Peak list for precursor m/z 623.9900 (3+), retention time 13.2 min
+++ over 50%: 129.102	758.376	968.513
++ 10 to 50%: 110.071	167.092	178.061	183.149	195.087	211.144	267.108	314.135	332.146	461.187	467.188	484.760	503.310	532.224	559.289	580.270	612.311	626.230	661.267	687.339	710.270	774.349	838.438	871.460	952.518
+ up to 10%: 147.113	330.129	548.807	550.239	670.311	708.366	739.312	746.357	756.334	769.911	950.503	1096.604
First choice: GHHEAEIKPLAQSH[+15.9949]ATK (35%); else GHHEAELKPLAQSH[+15.9949]ATK (35%)
The sequence fits with Ile and with Leu.
Fragment annotation under the best match: 110.071 (imm(H)); 129.102 (y1-H2O); 147.113 (y1); 167.092 (a2); 183.149 (internal PL-CO); 195.087 (b2); 211.144 (internal PL); 267.108 (internal HE); 314.135 (b3-H2O); 330.129 (internal EAE); 332.146 (b3); 461.187 (b4); 467.188 (internal HEAE); 484.760 (y9(2+)); 532.224 (b5); 548.807 (y10(2+)); 661.267 (b6); 670.311 (y6-NH3); 687.339 (y6); 746.357 (a7); 756.334 (b7-H2O); 758.376 (y7); 769.911 (y14(2+)); 774.349 (b7); 838.438 (y15(2+)); 871.460 (y8); 950.503 (y9-H2O); 968.513 (y9); 1096.604 (y10)

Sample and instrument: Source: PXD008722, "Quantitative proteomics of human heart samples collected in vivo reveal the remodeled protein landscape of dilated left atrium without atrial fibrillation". Sample: Homo sapiens. Conditions of this sample: material: right atrium biopsy; clinical group: mitral valve regurgitation; fraction: 12. The peptides come from proteins digested with trypsin. Setup: Q Exactive, HCD.